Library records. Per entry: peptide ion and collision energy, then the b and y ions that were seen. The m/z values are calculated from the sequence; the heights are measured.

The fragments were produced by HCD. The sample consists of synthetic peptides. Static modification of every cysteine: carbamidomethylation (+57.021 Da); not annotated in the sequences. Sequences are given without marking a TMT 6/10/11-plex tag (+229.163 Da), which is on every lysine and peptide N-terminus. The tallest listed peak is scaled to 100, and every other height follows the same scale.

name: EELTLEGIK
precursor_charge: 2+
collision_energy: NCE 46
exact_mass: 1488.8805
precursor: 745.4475
productMz: [359.213, 376.276, 488.255, 489.360, 546.381, 601.339, 675.424, 702.387, 788.508, 815.471, 889.556, 944.514, 1001.535]
i: [60, 55, 100, 7, 26, 48, 11, 44, 8, 10, 4, 15, 11]
assignment: ["b1", "y1", "b2", "y2", "y3", "b3", "y4", "b4", "y5", "b5", "y6", "b6", "b7"]

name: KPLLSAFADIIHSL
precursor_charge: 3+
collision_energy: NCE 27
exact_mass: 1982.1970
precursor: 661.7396
productMz: [110.071, 294.218, 356.193, 455.828, 469.277, 499.344, 534.863, 582.361, 587.428, 608.397, 643.915, 701.429, 757.971, 814.513]
i: [38, 7, 45, 10, 7, 7, 7, 10, 7, 10, 7, 100, 90, 79]
assignment: ["imm H", "b1(2+)", "y3", "b4(2+)", "y4", "b5(2+)", "b6(2+)", "y5", "b1", "b7(2+)", "b8(2+)", "b9(2+)", "b10(2+)", "b11(2+)"]

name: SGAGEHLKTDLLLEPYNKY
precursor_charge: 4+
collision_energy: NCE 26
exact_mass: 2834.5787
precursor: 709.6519
productMz: [182.081, 384.696, 413.580, 441.238, 447.263, 457.253, 485.605, 523.300, 539.339, 560.994, 598.689, 619.867, 631.325, 641.703, 652.380, 653.382, 670.390, 674.054, 727.904, 728.409, 784.446, 816.445, 840.469, 840.988, 897.530, 913.498, 962.051, 1042.541, 1155.625]
i: [3, 12, 9, 3, 6, 59, 69, 97, 16, 100, 41, 6, 9, 72, 3, 34, 3, 9, 25, 16, 19, 12, 3, 28, 16, 56, 38, 6, 3]
assignment: ["y1", "b6(2+)", "b8(3+)", "b7(2+)", "b9(3+)", "y5(2+)", "b10(3+)", "b11(3+)", "y2", "b12(3+)", "b13(3+)", "b8(2+)", "b5", "b14(3+)", "y12(3+)", "y3", "b9(2+)", "b15(3+)", "b10(2+)", "b16(3+)", "b11(2+)", "y4", "y18(3+)", "b12(2+)", "b13(2+)", "y5", "b14(2+)", "y6", "y7"]

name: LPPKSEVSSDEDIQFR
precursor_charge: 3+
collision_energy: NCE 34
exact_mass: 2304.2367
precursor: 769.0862
productMz: [175.119, 322.187, 343.254, 440.307, 447.812, 450.246, 491.328, 555.850, 563.330, 605.384, 648.900, 678.357, 692.416, 749.930, 807.400, 814.451, 871.964, 884.949, 922.427, 928.506, 933.476, 982.002, 992.536, 1009.458, 1066.070, 1096.491, 1195.559, 1324.602, 1411.634]
i: [18, 4, 100, 3, 4, 3, 3, 20, 52, 12, 4, 6, 2, 19, 18, 4, 37, 5, 2, 5, 17, 94, 4, 4, 4, 7, 5, 1, 3]
assignment: ["y1", "y2", "b1", "b2", "b4(2+)", "y3", "b5(2+)", "b6(2+)", "y4", "b7(2+)", "b8(2+)", "y5", "b9(2+)", "b10(2+)", "y6", "b11(2+)", "b12(2+)", "y13(2+)", "y7", "b13(2+)", "y14(2+)", "y15(2+)", "b14(2+)", "y8", "b15(2+)", "y9", "y10", "y11", "y12"]

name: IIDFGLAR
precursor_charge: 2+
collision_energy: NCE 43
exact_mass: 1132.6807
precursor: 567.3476
productMz: [175.119, 246.156, 343.254, 416.262, 456.338, 563.330, 571.365, 678.357, 718.434, 775.455, 791.441, 888.539]
i: [70, 8, 38, 8, 15, 100, 77, 8, 11, 55, 12, 15]
assignment: ["y1", "y2", "b1", "y4", "b2", "y5", "b3", "y6", "b4", "b5", "y7", "b6"]

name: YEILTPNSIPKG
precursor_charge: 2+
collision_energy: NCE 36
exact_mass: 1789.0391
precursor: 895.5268
productMz: [393.234, 433.297, 522.276, 530.350, 635.360, 643.434, 730.466, 748.444, 844.509, 849.492, 858.011, 941.562, 1042.609, 1060.588, 1147.620, 1155.693, 1260.704, 1268.778]
i: [11, 2, 41, 100, 31, 4, 4, 30, 3, 37, 2, 25, 6, 3, 8, 4, 5, 2]
assignment: ["b1", "y2", "b2", "y3", "b3", "y4", "y5", "b4", "y6", "b5", "b11(2+)", "y7", "y8", "b7", "b8", "y9", "b9", "y10"]

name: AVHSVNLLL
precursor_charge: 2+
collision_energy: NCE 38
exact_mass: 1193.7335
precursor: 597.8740
productMz: [245.186, 301.207, 312.687, 362.221, 400.276, 419.243, 475.785, 537.335, 624.367, 723.435, 837.478]
i: [2, 2, 29, 13, 8, 100, 18, 8, 5, 2, 3]
assignment: ["y2", "b1", "b4(2+)", "b5(2+)", "b2", "b6(2+)", "b7(2+)", "b3", "b4", "b5", "b6"]